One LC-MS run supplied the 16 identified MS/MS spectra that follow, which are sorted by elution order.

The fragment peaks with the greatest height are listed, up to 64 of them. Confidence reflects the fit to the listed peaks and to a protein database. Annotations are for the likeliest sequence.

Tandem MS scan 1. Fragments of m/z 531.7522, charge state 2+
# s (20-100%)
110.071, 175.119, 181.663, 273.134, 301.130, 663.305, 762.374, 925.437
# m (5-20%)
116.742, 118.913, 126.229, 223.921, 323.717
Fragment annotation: imm H (110.071) | y_1 (175.119) | a_2 (273.134) | b_2 (301.130) | y_6 (663.305) | y_7 (762.374) | y_8 (925.437)
Best candidate: HYVSAQSDR (0.99)
Error: +0.8 ppm | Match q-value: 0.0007 | Source protein: Uncharacterized NTE family protein Rv2565 (Rv2565, P9WIY7) | Precursor neutral mass: 1061.490 Da

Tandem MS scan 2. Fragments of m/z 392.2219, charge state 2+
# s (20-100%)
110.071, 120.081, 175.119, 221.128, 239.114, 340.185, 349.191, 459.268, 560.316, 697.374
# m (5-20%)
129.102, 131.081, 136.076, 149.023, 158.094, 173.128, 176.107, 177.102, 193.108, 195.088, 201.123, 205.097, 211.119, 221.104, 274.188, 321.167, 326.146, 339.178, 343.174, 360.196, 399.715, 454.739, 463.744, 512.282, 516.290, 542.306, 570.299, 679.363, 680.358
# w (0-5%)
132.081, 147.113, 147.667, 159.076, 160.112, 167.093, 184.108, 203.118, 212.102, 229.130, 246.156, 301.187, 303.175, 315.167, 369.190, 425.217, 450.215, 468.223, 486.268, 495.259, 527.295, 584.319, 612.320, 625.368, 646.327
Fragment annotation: y_1-H2O (129.102) | a_2 (131.081) | y_1 (147.113) | b_2 (159.076) | y_3 (301.187) | y_5-NH3 (495.259) | y_5 (512.282) | y_6 (625.368)
Best candidate: SALPNGPK (0.90)
Error: +0.8 ppm | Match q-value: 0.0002 | Source protein: Glutamine-dependent NAD(+) synthetase (nadE, P9WJJ3) | Precursor neutral mass: 782.429 Da
Probably co-isolated: TFGATHTVNAR [z=3] - y_1 (175.119) | y_2 (246.156) | y_3 (360.196) | y_4 (459.268) | y_5 (560.316) | y_6 (697.374)

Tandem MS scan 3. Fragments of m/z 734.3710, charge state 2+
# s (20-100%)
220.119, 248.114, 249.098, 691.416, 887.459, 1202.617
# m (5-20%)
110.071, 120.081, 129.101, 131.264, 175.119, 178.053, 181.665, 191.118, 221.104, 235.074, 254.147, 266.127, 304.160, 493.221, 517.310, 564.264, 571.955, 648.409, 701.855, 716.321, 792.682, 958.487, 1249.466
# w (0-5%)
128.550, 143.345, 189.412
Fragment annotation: imm H (110.071) | imm F (120.081) | y_1 (175.119) | b_2-H2O (248.114) | b_2-NH3 (249.098) | b_2 (266.127) | b_4-NH3 (493.221) | y_5 (517.310) | b_5-NH3 (564.264) | y_9 (887.459) | y_10 (958.487) | y_12 (1202.617)
Best candidate: QHPFAPASDTAGLR (0.90)
Error: +0.6 ppm | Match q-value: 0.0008 | Source protein: Probable glycine dehydrogenase (decarboxylating) (gcvP, P9WN53) | Precursor neutral mass: 1466.727 Da

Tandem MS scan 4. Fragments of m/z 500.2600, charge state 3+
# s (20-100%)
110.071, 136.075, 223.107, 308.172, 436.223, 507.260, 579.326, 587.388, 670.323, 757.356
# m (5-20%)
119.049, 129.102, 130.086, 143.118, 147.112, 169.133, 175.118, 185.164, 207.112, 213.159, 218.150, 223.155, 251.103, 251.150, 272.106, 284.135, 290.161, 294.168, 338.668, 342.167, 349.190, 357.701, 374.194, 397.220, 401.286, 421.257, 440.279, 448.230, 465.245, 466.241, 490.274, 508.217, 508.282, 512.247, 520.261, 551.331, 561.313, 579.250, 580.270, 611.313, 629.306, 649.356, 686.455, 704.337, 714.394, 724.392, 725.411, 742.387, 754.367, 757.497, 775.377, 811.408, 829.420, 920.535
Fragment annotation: imm H (110.071) | y_3 (284.135) | y_4 (397.220) | b_5 (508.217) | y_5 (512.247) | b_6 (579.250) | y_6 (611.313) | y_7 (724.392) | b_8-H2O (757.356) | b_8 (775.377) | y_9 (920.535)
Best candidate: APSDHAPVLVDLHAG (0.99)
Error: +0.4 ppm | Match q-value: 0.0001 | Source protein: Probable exodeoxyribonuclease III protein XthA (Exonuclease III) (EXO III) (AP endonuclease VI) (xthA, P96273) | Precursor neutral mass: 1497.758 Da
Probably co-isolated: GIHISAYSYASMAK [z=3] - y_1 (147.112) | y_2 (218.150) | b_3 (308.172) | y_3 (349.190) | b_4 (421.257) | y_4 (436.223) | y_5 (507.260) | b_6 (579.326) | y_6 (670.323) | b_7 (742.387) | b_8 (829.420)

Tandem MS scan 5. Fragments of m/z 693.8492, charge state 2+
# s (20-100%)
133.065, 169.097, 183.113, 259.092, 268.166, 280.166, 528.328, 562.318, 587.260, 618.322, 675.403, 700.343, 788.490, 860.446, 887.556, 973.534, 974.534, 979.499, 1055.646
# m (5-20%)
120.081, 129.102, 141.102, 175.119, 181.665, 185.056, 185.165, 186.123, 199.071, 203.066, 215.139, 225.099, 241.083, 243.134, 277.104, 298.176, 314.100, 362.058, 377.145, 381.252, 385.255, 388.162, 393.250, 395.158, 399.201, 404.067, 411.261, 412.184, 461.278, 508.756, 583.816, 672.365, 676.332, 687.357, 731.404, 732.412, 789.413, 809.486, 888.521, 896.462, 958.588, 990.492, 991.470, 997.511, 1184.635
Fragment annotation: b_2 (225.099) | y_2-H2O (259.092) | y_2 (277.104) | int PVT-H2O (280.166) | int PVT (298.176) | int AIPV (381.252) | b_3 (388.162) | b_7 2+ (399.201) | int IPVT (411.261) | b_5 (587.260) | y_6 (687.357) | b_6 (700.343) | b_8 (896.462) | b_9-H2O (979.499) | b_9 (997.511)
Best candidate: SHYQAIPVTIEE (0.99)
Error: +0.8 ppm | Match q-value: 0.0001 | Source protein: Conserved protein (Rv2183c, O53517) | Precursor neutral mass: 1385.684 Da

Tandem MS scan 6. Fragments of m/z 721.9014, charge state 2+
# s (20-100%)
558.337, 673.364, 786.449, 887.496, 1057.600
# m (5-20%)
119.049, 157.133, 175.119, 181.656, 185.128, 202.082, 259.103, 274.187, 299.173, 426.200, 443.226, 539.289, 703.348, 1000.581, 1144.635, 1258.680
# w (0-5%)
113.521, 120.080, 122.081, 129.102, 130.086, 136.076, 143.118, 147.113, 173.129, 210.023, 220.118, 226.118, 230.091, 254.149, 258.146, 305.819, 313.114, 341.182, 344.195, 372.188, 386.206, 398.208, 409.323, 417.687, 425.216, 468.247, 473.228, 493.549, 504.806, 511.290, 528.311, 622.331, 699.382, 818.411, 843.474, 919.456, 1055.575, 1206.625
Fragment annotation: a_2 (157.133) | y_1 (175.119) | b_2 (185.128) | int NS (202.082) | int SGI (258.146) | int NSG (259.103) | y_2 (274.187) | b_3 (299.173) | int NSGI (372.188) | b_4 (386.206) | b_5-H2O (425.216) | b_5-NH3 (426.200) | b_5 (443.226) | b_6-NH3 (539.289) | y_5 (558.337) | y_6 (673.364) | y_7 (786.449) | y_8 (887.496) | y_9 (1000.581) | y_10 (1057.600) | y_11 (1144.635) | y_12 (1258.680)
Best candidate: LANSGITIDGNLVR (0.99)
Error: -0.4 ppm | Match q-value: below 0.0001 | Source protein: UDP-N-acetylenolpyruvoylglucosamine reductase (murB, P9WJL9) | Precursor neutral mass: 1441.788 Da

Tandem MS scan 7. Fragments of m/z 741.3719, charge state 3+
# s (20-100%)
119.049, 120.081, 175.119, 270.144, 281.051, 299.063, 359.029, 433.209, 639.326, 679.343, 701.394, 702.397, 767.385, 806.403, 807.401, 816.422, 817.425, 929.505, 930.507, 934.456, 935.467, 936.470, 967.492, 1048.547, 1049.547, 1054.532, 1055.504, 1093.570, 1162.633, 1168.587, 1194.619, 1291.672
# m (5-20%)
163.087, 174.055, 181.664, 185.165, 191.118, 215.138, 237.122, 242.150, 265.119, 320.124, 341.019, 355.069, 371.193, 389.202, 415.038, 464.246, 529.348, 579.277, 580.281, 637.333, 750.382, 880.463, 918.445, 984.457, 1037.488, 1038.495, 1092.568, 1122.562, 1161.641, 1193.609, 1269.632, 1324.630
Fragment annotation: imm F (120.081) | y_1 (175.119) | a_2 (191.118) | b_4 (433.209) | y_5 (639.326) | y_6 (767.385) | y_7 (880.463) | b_19-NH3 2+ (934.456) | y_8 (967.492) | b_10 (984.457) | b_11-H2O (1037.488) | b_11-H2O isotope (1038.495) | y_9 (1054.532) | b_11 (1055.504) | b_12 (1168.587) | b_14-H2O (1324.630)
Best candidate: AFVDAAHGNTAISSIQPGFYR (0.90)
Error: +1.0 ppm | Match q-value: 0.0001 | Source protein: Endolytic murein transglycosylase (mltG, I6XEK6) | Precursor neutral mass: 2221.094 Da

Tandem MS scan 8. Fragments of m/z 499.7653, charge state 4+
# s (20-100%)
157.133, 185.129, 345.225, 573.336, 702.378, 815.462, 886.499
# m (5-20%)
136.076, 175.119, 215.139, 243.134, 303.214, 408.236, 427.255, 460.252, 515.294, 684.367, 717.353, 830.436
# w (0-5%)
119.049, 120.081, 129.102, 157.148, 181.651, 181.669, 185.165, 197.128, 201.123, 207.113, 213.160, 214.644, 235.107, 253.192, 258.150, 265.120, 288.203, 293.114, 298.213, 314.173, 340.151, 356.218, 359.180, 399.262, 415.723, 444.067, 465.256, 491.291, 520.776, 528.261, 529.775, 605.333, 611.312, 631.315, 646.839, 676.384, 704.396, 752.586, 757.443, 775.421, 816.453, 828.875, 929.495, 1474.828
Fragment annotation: imm F (120.081) | imm Y (136.076) | y_1 (175.119) | y_4 2+ (258.150) | y_2 (303.214) | y_6 2+ (359.180) | y_7 2+ (415.723) | y_8 2+ (465.256) | y_4 (515.294) | y_9-H2O 2+ (520.776) | y_9 2+ (529.775) | b_5 (605.333) | y_10 2+ (611.312) | b_6 (704.396) | y_6 (717.353) | y_7 (830.436) | y_8 (929.495)
Best candidate: FKEISVAYEVLSDPDKR (0.90)
Error: +0.4 ppm | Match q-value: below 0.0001 | Source protein: Chaperone protein DnaJ 2 (dnaJ2, P9WNV7) | Precursor neutral mass: 1995.032 Da

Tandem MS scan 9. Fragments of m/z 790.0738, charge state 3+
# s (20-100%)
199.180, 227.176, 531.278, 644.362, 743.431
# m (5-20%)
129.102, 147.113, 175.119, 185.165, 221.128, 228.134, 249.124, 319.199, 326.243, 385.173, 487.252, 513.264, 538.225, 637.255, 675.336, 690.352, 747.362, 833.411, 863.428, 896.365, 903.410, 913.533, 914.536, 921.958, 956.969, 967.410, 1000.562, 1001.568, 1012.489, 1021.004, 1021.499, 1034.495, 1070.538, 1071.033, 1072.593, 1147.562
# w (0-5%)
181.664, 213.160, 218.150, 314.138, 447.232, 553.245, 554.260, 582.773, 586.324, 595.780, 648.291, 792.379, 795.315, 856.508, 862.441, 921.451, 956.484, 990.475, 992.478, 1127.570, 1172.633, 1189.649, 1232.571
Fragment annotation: y_1-H2O (129.102) | y_1 (147.113) | a_2 (199.180) | b_2 (227.176) | b_11-H2O 2+ (586.324) | y_6 (648.291) | y_13 2+ (690.352) | y_7 (795.315) | y_8 (896.365) | y_9-CH4SO (903.410) | y_18 2+ (956.484) | y_9 (967.410) | y_19-NH3 2+ (1012.489) | y_19 2+ (1021.004) | b_11-NH3 (1172.633) | b_11 (1189.649)
Best candidate: ILTEANHPLVTLVATM(+15.99)DEAADK (0.90)
Error: +0.2 ppm | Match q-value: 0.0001 | Source protein: Succinate--CoA ligase [ADP-forming] subunit beta (sucC, P9WGC5) | Precursor neutral mass: 2367.200 Da

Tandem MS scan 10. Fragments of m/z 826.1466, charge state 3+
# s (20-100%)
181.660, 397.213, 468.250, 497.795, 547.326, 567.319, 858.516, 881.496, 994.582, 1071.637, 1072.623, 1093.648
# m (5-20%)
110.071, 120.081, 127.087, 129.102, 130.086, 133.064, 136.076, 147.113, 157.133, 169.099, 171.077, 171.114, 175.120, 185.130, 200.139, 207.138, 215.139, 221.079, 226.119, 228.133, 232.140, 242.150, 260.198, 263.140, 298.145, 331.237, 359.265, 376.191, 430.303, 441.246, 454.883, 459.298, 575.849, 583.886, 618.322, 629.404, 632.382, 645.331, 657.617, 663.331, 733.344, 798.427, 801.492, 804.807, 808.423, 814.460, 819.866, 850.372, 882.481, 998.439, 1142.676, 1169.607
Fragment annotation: y_1-H2O (129.102) | y_1-NH3 (130.086) | y_1 (147.113) | int LGA (242.150) | y_3 (331.237) | b_9 2+ (441.246) | y_4 (459.298) | b_10 2+ (497.795) | b_11 2+ (547.326) | y_6 (629.404) | b_13 2+ (632.382) | y_8 (801.492) | y_9 (858.516) | b_9 (881.496) | b_10 (994.582) | y_12 (1071.637) | b_11 (1093.648) | y_13 (1142.676)
Best candidate: AALRPGDTVLVLGAAGGVGTAAVQIAK (0.90)
Error: +0.3 ppm | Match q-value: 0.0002 | Source protein: Possible quinone oxidoreductase (NADPH:quinone oxidoreductase) (Zeta-crystallin) (Rv0149, P96826) | Precursor neutral mass: 2475.418 Da

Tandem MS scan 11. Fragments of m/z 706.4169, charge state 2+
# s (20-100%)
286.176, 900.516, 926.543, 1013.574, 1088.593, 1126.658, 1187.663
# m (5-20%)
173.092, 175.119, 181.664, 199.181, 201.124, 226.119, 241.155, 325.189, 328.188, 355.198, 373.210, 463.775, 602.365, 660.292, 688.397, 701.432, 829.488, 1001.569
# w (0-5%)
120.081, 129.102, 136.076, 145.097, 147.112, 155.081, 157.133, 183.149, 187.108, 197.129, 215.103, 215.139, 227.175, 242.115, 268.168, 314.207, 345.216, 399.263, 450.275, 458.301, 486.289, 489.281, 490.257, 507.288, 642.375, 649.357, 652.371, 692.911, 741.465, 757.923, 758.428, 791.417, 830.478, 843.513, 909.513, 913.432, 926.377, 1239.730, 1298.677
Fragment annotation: a_2 (145.097) | b_2-H2O (155.081) | b_2 (173.092) | y_1 (175.119) | int IL-CO (199.181) | int LS (201.124) | int PGA (226.119) | int IL (227.175) | int SPG (242.115) | b_3-H2O (268.168) | b_3 (286.176) | int ILS (314.207) | int PGAV (325.189) | int LSPG (355.198) | b_4 (399.263) | a_5 (458.301) | y_9 2+ (463.775) | b_5 (486.289) | y_4 (489.281) | y_10 2+ (507.288) | y_5 (602.365) | y_6 (701.432) | y_8 (829.488) | y_9-NH3 (909.513) | y_9 (926.543) | y_10 (1013.574) | y_11 (1126.658) | y_12 (1239.730)
Best candidate: TAILSPGAVLSNLR (0.99)
Error: -0.2 ppm | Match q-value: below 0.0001 | Source protein: Medium/long-chain-fatty-acid--[acyl-carrier-protein] ligase MbtM (mbtM, P9WQ41) | Precursor neutral mass: 1410.819 Da

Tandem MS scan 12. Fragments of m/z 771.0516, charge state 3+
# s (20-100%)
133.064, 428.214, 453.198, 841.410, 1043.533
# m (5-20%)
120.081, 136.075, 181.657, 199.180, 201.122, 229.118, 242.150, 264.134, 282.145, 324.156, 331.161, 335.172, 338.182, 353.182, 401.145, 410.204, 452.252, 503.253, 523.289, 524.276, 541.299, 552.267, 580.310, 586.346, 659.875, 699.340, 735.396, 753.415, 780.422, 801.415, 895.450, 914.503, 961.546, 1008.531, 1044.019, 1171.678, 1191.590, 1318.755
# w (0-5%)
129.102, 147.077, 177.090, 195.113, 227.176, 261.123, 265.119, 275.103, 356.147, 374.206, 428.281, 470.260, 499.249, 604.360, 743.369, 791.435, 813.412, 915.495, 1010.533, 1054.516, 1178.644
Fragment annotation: imm F (120.081) | imm Y (136.075) | y_2 (147.077) | int PP (195.113) | a_2 (201.122) | b_2 (229.118) | int IQ (242.150) | int PY (261.123) | int PPS-H2O (264.134) | int PPS (282.145) | int EPP (324.156) | y_4 (331.161) | int APPS (353.182) | int PEE (356.147) | int PYI (374.206) | y_5-H2O (410.204) | y_5 (428.214) | b_4-H2O (452.252) | int EPPE (453.198) | b_4 (470.260) | y_6 (499.249) | int PYIE (503.253) | b_5-H2O (523.289) | b_5-NH3 (524.276) | b_5 (541.299) | int PPEEV (552.267) | y_8-H2O (699.340) | b_7 (801.415) | b_8 (914.503) | b_9 (1043.533)
Best candidate: EVIQAPYIEPPEEVFAAPPSAG (0.90)
Error: -3.9 ppm | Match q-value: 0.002 | Source protein: ESX-1 secretion system protein EccCb1 (eccCb1, P9WNB1) | Precursor neutral mass: 2310.133 Da

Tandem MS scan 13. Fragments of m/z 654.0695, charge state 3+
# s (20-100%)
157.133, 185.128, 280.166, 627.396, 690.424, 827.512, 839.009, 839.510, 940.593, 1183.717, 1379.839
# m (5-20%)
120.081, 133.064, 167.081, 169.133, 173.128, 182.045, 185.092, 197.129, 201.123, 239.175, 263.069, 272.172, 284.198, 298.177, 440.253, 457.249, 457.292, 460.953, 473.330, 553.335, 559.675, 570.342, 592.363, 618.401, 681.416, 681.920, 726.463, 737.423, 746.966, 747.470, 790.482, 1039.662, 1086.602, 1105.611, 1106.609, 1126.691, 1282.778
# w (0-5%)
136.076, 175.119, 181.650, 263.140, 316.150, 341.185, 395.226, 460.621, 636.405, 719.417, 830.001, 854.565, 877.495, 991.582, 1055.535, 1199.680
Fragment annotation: a_2 (157.133) | int PS-H2O (167.081) | int VP-CO (169.133) | int SL-CO (173.128) | y_1 (175.119) | int PS (185.092) | b_2 (185.128) | int VP (197.129) | int SL (201.123) | y_2 (272.172) | int PSL-H2O (280.166) | b_3 (284.198) | int PSL (298.177) | int PVGS (341.185) | int PVGSV (440.253) | y_4 (457.292) | int PVGSVL (553.335) | y_17 3+ (559.675) | y_12 2+ (592.363) | y_6 (627.396) | y_14-H2O 2+ (681.416) | y_14-H2O 2+ isotope (681.920) | y_14 2+ (690.424) | y_7 (726.463) | y_15 2+ (746.966) | y_15 2+ isotope (747.470) | y_16 2+ (790.482) | y_8 (827.512) | y_17-H2O 2+ (830.001) | y_17 2+ (839.009) | y_17 2+ isotope (839.510) | y_9 (940.593) | y_10 (1039.662) | y_11 (1126.691) | y_12 (1183.717) | y_13 (1282.778) | y_14 (1379.839)
Best candidate: LAVPSLPVGSVLTVGLGKPR (0.99)
Error: -0.7 ppm | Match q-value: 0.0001 | Source protein: Probable cytosol aminopeptidase (pepA, P9WHT3) | Precursor neutral mass: 1959.187 Da

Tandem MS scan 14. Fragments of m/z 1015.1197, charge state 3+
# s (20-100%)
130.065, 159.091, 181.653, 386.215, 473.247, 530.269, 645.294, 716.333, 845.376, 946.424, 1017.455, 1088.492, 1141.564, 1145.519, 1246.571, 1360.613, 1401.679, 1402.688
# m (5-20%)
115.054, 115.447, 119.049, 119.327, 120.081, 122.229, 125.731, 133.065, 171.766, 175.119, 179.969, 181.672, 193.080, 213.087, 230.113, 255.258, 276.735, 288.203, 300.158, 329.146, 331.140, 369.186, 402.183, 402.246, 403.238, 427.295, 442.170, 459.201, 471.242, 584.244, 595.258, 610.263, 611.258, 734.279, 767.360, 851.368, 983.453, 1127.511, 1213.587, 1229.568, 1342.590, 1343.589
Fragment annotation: imm F (120.081) | imm W (159.091) | y_1 (175.119) | int TGA (230.113) | int DAI (300.158) | int SGW (331.140) | y_3-NH3 (369.186) | y_3 (386.215) | b_5-H2O (459.201) | y_4 (473.247) | y_5 (530.269) | y_6 (645.294) | y_7 (716.333) | y_8 (845.376) | y_9 (946.424) | y_10 (1017.455) | y_11 (1088.492) | y_12-H2O (1127.511) | y_12 (1145.519) | y_13 (1246.571) | y_14-H2O (1342.590) | y_14-NH3 (1343.589) | y_14 (1360.613)
Best candidate: ANGSFYEVDAISGWWNTGAATEADGSPNR (0.90)
Error: -0.2 ppm | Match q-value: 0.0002 | Source protein: Glutamine synthetase (glnA1, P9WN39) | Precursor neutral mass: 3042.337 Da

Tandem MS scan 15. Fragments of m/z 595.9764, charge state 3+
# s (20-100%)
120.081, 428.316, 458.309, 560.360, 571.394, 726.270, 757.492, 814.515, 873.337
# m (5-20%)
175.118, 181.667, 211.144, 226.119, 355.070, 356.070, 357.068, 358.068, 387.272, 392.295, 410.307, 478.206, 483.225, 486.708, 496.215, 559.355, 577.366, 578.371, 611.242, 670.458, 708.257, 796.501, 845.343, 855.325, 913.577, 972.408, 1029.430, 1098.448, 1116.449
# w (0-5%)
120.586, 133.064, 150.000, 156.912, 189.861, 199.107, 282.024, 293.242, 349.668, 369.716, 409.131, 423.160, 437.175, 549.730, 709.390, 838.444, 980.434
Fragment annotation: imm F (120.081) | y_1 (175.118) | y_3 (387.272) | b_8 2+ (437.175) | y_4 (458.309) | b_5-H2O (478.206) | b_9 2+ (486.708) | b_5 (496.215) | b_11-H2O 2+ (549.730) | y_5 (571.394) | b_6 (611.242) | y_6 (670.458) | b_7-H2O (708.257) | b_7 (726.270) | y_7 (757.492) | y_8-H2O (796.501) | y_8 (814.515) | a_8 (845.343) | b_8-H2O (855.325) | b_8 (873.337) | y_9 (913.577) | b_9 (972.408) | b_10 (1029.430) | b_11-H2O (1098.448) | b_11 (1116.449)
Best candidate: HGETADDFVGSVLAVLR (0.99)
Error: +0.9 ppm | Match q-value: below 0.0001 | Source protein: Glutamine--fructose-6-phosphate aminotransferase [isomerizing] (glmS, P9WN49) | Precursor neutral mass: 1784.907 Da

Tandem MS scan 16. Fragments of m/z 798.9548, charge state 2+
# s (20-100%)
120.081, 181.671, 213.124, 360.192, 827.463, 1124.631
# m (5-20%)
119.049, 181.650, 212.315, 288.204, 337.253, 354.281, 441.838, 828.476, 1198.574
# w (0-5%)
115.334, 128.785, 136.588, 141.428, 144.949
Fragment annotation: imm F (120.081) | b_2 (213.124) | y_2 (288.204) | b_3 (360.192) | y_7 (827.463) | y_10 (1124.631)
Best candidate: (+42.01)-VAFLPSIPVVEDLR (0.90)
Error: +1.7 ppm | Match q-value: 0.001 | Source protein: Possible protease IV SppA (Endopeptidase IV) (Signal peptide peptidase) (sppA, P95072) | Precursor neutral mass: 1595.895 Da

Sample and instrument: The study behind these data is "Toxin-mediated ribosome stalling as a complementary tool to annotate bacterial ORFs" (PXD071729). Origin (species): Mycobacterium tuberculosis H37Rv. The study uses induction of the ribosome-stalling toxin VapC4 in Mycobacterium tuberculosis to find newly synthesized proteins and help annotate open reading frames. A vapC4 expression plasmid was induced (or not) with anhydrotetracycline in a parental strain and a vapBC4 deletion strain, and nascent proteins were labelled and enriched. Proteolysis was carried out with trypsin. Source instrument: Orbitrap Eclipse.